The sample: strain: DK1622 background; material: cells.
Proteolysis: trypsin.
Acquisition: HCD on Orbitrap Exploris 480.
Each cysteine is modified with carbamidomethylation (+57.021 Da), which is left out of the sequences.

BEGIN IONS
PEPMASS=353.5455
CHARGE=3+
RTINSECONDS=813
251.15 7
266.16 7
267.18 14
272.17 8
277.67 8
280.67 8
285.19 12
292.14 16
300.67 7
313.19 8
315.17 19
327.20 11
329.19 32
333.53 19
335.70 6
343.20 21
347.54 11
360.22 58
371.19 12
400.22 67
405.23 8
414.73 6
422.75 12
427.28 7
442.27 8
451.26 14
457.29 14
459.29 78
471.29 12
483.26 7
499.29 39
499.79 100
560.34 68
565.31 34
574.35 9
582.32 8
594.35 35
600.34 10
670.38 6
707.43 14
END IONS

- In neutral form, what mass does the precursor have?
  1057.615 Da, the result of (m/z minus 1.00728) times 3.

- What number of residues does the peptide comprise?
  10 residues long.

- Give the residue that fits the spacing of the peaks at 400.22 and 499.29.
  The interval measures 99.07 and matches valine (V), residue mass 99.07.

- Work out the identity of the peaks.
  360.22 y3, 459.29 y4, 560.34 y5, 280.67 y5^2+, 285.19 b3, 400.22 b4, 499.29 b5, 600.34 b6, 300.67 b6^2+, 343.20 y3-NH3, 442.27 y4-NH3, 267.18 b3-H2O, 582.32 b6-H2O, 471.29 a5, 347.54 p-H2O^3+, 313.19 int(VNV), 315.17 int(TVN)

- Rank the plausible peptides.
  {"GKVDVTVNVK": "high"}
Looks chimeric with: IGIMPGHIHKPGR [z=4] - 329.19 y3, 457.29 y4, 594.35 y5, 707.43 y6